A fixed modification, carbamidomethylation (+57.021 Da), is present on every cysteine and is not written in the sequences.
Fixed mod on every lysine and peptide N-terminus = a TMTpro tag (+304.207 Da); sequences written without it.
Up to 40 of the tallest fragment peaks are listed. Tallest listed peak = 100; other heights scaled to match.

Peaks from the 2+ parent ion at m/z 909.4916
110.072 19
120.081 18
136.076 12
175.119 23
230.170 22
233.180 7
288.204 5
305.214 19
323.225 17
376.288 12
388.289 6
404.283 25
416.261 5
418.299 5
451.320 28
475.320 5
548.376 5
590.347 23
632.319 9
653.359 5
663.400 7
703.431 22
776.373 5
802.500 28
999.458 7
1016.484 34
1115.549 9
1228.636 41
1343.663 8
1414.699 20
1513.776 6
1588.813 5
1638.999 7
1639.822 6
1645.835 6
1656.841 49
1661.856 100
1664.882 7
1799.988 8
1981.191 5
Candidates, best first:
  VAN[Deamidated]LVPGTEYFFR (prob. 0.99)
Modified residues: deamidation on N3
Formula: C80[13C]7H129N17[15N]2O23
Theoretical neutral mass: 1816.9684 Da
Precursor error: +0.1 ppm
Intensity explained: 48%
Protein: Titin (TTN, A0A9F5I8Y1)
Position in protein: 18052-18064
Measured neutral mass: 1816.969 Da
Assignments:
110.072 19 none
120.081 18 imm F
136.076 12 imm Y
175.119 23 y1
230.170 22 none
233.180 7 none
288.204 5 none
305.214 19 cleaved tag
323.225 17 none
376.288 12 a1
388.289 6 none
404.283 25 b1
416.261 5 none
418.299 5 none
451.320 28 none
475.320 5 b2
548.376 5 none
590.347 23 b3
632.319 9 y4
653.359 5 none
663.400 7 none
703.431 22 b4
776.373 5 none
802.500 28 b5
999.458 7 y8-NH3
1016.484 34 y8
1115.549 9 y9
1228.636 41 y10
1343.663 8 y11
1414.699 20 y12
1513.776 6 none
1588.813 5 none
1638.999 7 none
1639.822 6 none
1645.835 6 none
1656.841 49 none
1661.856 100 none
1664.882 7 none
1799.988 8 none
1981.191 5 none

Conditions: organism=Python bivittatus. The sample: material: heart ventricle tissue; mixed: pooled feeding timepoints (TMT multiplex). The proteins were cleaved with trypsin. Which instrument? Q Exactive HF-X. Fragments with a clear isotope pattern were recalculated as singly charged ions.